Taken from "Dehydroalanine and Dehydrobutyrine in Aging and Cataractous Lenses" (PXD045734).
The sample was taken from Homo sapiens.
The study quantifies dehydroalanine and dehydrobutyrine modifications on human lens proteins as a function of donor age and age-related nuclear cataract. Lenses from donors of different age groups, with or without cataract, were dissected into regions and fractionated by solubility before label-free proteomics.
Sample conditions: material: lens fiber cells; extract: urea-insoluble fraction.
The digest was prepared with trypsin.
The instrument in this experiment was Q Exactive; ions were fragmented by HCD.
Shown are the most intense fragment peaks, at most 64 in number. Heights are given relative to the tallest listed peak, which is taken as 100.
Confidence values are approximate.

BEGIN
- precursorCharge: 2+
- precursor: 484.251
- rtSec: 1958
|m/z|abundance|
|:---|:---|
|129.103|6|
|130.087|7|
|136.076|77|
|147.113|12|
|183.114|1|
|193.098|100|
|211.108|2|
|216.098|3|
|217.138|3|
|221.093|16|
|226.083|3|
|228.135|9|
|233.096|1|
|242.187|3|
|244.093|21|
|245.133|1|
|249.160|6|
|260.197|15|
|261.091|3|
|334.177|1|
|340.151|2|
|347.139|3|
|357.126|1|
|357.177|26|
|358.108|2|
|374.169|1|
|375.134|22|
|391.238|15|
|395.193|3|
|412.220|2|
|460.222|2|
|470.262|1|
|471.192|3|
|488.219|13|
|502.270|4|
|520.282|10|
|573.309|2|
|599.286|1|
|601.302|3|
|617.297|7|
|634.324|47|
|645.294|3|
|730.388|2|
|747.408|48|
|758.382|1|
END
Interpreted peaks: {"129.103": "y1-H2O", "130.087": "y1-NH3", "136.076": "immonium Y", "147.113": "y1", "193.098": "a2", "216.098": "internal-NE-CO", "217.138": "internal-ML-CO", "221.093": "b2", "226.083": "internal-NE-H2O", "228.135": "internal-IN", "233.096": "internal-EM-CO", "242.187": "y2-H2O", "244.093": "internal-NE", "245.133": "internal-ML", "260.197": "y2", "261.091": "internal-EM", "334.177": "b3", "357.126": "internal-NEM-H2O", "357.177": "internal-INE", "375.134": "internal-NEM", "391.238": "y3", "488.219": "internal-INEM", "502.270": "y4-H2O", "520.282": "y4", "617.297": "y5-NH3", "634.324": "y5", "730.388": "y6-NH3", "747.408": "y6"}
Sequence: GYINEMLK, probability 0.99
Mods: none
Molecular formula: C43H70N10O13S
Backbone bonds with an ion: 6 of 7
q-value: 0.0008
Protein: Lactase-like protein (LCTL, Q6UWM7)
Neutral mass: 966.487 Da